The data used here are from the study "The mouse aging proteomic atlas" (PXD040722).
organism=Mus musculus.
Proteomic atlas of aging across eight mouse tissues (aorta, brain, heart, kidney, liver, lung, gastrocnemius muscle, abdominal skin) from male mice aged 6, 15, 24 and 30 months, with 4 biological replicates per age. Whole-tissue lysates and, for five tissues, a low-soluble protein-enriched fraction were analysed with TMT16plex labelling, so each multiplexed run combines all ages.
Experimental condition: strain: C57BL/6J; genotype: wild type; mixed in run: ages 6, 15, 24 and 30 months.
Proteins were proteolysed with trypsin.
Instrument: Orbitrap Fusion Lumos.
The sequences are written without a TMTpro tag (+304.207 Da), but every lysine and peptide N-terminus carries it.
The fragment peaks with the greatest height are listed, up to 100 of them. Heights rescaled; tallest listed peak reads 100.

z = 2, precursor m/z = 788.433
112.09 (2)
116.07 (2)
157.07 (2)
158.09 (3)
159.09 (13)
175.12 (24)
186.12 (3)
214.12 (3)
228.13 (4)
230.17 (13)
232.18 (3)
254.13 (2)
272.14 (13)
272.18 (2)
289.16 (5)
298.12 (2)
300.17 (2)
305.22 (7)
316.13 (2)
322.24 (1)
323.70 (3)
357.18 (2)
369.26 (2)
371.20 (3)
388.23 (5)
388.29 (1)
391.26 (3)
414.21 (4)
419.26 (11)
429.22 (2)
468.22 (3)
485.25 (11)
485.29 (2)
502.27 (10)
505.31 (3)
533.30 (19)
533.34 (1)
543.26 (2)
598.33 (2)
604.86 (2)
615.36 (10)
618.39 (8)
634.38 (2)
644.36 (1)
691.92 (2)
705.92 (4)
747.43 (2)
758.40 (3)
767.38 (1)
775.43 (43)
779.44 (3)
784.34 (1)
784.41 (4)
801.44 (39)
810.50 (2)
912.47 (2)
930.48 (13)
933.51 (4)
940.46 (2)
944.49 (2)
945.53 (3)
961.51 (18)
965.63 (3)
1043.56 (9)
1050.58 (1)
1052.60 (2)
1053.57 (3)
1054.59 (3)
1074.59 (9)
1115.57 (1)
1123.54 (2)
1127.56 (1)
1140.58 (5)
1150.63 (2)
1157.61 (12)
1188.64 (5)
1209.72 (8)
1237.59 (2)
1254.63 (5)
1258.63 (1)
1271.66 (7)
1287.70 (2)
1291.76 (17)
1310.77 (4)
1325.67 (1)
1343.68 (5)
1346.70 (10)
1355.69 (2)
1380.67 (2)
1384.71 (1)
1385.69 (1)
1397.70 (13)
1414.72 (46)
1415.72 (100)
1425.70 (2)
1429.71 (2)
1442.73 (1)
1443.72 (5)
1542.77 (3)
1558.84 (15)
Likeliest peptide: NNIEWLNVNR
How sure: very high, 99%
Competing matches: -
Modified residues: only the fixed ones | Theoretical neutral mass: 1574.8490 Da | Matched intensity: 52% | Cleavages seen: 9 of 9 | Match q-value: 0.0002 | Protein: Glutamyl aminopeptidase (Enpep, P16406) | Observed mass: 1574.851 Da | Residues whose order the peaks leave open: none
Ion assignments:
775.43: b4
801.44: y6
175.12: y1
533.30: b2
961.51: b5
272.14: y2-NH3
159.09: immonium W
930.48: y7
1157.61: y9
419.26: b1
485.25: y4-NH3
615.36: y5
502.27: y4
1043.56: y8
1074.59: b6
618.39: a3
305.22: cleaved tag
1140.58: y9-NH3
1188.64: b7
289.16: y2
388.23: y3
933.51: a5
228.13: int NI
414.21: int WLN
784.41: y6-NH3
158.09: y1-NH3
214.12: int NV
505.31: a2
186.12: int NV-CO
371.20: y3-NH3
391.26: a1
758.40: b4-NH3
543.26: int NIEW
747.43: a4
272.18: int WL-CO
357.18: int NIE
112.09: immonium R-NH3
1287.70: b8
598.33: y5-NH3
300.17: int WL
912.47: y7-H2O
316.13: int EW
298.12: int EW-H2O
429.22: int IEW
944.49: b5-NH3
1384.71: b9-NH3